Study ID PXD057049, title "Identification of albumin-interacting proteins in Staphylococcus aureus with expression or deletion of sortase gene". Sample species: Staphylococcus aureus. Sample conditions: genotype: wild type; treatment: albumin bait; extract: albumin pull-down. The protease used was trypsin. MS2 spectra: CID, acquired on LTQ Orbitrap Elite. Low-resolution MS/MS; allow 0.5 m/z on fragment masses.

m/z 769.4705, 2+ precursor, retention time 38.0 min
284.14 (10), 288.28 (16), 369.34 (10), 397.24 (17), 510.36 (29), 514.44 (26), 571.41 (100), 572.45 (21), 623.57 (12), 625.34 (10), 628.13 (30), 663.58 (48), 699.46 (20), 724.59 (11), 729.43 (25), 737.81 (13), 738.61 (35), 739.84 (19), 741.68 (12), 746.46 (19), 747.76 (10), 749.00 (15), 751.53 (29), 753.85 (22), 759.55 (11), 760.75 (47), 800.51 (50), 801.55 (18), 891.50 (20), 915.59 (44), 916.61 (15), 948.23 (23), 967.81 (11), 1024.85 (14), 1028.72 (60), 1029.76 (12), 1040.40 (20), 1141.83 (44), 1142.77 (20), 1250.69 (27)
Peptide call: IVAILLDTKGPEIR
Assignment confidence: 0.99
Lower-ranked matches: none
Mods: none
Formula: C70H124N18O20
Theoretical neutral mass: 1536.9239 Da
Mass error: +1.6 ppm
Explained intensity: 74%
Bonds covered: 10 of 13
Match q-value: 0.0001
Taxon: Staphylococcus aureus
Precursor neutral mass: 1536.926 Da
Ion assignments:
- 284.14: b3
- 288.28: y2
- 369.34: a4
- 397.24: b4
- 510.36: b5
- 514.44: y4
- 571.41: y5
- 572.45: y5 M+1
- 623.57: b6
- 628.13: y11++
- 663.58: y12++
- 699.46: y6
- 738.61: b7
- 760.75: p-H2O++
- 800.51: y7
- 801.55: y7 M+1
- 915.59: y8
- 916.61: y8 M+1
- 967.81: b9
- 1024.85: b10
- 1028.72: y9
- 1029.76: y9 M+1
- 1141.83: y10
- 1142.77: y10 M+1
- 1250.69: b12